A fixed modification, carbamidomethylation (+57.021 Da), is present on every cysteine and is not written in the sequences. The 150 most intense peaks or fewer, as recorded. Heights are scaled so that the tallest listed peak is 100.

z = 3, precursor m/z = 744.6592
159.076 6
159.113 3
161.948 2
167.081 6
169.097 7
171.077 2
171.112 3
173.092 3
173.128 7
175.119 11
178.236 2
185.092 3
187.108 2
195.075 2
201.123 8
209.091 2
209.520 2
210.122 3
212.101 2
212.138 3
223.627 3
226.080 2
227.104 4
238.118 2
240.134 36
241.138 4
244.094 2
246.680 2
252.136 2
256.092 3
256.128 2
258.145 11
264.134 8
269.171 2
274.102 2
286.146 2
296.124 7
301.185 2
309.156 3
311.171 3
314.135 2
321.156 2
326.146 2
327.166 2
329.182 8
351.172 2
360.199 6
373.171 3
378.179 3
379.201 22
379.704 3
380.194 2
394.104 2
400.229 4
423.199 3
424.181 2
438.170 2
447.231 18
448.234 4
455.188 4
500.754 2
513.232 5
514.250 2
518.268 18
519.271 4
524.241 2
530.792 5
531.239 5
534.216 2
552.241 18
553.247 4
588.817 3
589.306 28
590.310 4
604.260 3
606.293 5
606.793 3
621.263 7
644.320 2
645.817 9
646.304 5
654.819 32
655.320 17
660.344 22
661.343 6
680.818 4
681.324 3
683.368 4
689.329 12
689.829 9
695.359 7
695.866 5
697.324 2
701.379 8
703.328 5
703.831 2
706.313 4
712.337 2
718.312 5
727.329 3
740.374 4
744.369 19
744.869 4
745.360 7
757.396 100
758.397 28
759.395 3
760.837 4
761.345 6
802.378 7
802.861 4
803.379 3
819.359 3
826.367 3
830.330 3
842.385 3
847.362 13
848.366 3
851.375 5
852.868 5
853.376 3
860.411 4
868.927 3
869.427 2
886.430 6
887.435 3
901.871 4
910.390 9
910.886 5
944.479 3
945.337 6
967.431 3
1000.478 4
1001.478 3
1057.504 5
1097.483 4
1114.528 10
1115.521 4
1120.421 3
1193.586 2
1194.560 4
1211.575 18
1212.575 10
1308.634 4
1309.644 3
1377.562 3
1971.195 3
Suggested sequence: ASVASDPES(ph)PPGGNEPAAASGQR (99%)
PTMs: phosphorylation on S9
Chemical formula: C87H139N28O39P
Monoisotopic mass: 2230.9492 Da
Share of listed intensity explained: 66%
Bond coverage: 17 of 22
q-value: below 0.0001
Source protein: mRNA cap guanine-N(7) methyltransferase (Rnmt, Q9D0L8)
Taxon: Mus musculus
Neutral mass: 2230.956 Da
Order not fixed by the main ion series: A1-S2, S5-D6, P7-S9, G21-Q22
Interpreted peaks: 757.396 [y8], 240.134 [b3-H2O], 654.819 [y14 2+], 758.397 [y8 isotope], 589.306 [y6], 660.344 [y7], 379.201 [y8 2+], 552.241 [internal-PPGGNE], 518.268 [y5], 1211.575 [y13], 447.231 [y4], 655.320 [y14 2+ isotope], 689.329 [y15-H3PO4 2+], 175.119 [y1], 258.145 [b3], 1212.575 [y13 isotope], 1114.528 [y12], 689.829 [y15-H3PO4 2+ isotope], 645.817 [y14-H2O 2+], 329.182 [b4], 169.097 [internal-PA], 802.378 [y17-H3PO4 2+], 661.343 [y7 isotope], 886.430 [y9], 159.076 [b2], 360.199 [y3], 531.239 [b6], 513.232 [b6-H2O], 606.293 [y13 2+], 1057.504 [y11], 646.304 [y14-NH3 2+], 1194.560 [y13-NH3], 740.374 [y8-NH3], 590.310 [y6 isotope], 1000.478 [y10], 519.271 [y5 isotope], 241.138 [b3-H2O isotope], 1308.634 [y14], 448.234 [y4 isotope], 553.247 [internal-PPGGNE isotope], 227.104 [internal-PE], 455.188 [internal-PGGNE], 159.113 [internal-SV-CO], 379.704 [y8 2+ isotope], 423.199 [internal-PPGGN], 887.435 [y9 isotope], 311.171 [b4-H2O], 826.367 [b9-H3PO4], 171.112 [internal-VA], 1001.478 [y10 isotope], 373.171 [internal-VASD], 606.793 [y13 2+ isotope], 759.395 [y8 2nd isotope], 256.092 [internal-ASD-H2O], 1309.644 [y14 isotope], 309.156 [internal-PPGG], 187.108 [internal-SV], 274.102 [internal-ASD], 394.104 [internal-PES(ph)], 301.185 [a4], 209.091 [internal-PE-H2O], 326.146 [internal-PGGN], 252.136 [internal-PPG], 244.094 [internal-NE], 212.101 [internal-PGG]

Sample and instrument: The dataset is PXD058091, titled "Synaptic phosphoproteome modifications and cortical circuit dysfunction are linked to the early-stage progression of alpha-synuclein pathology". The sample material stems from Mus musculus. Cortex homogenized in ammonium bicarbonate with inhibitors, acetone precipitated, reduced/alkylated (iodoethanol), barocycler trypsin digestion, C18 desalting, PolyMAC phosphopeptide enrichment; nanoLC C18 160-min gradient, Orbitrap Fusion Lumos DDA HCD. Recorded for this sample: strain: C57; material: sensorimotor cortex homogenate; treatment: alpha-synuclein preformed fibrils; time: 3 months post-injection; extract: phosphopeptide enrichment (PolyMAC). The sample was digested using trypsin. Data were collected with HCD fragmentation on Orbitrap Fusion Lumos.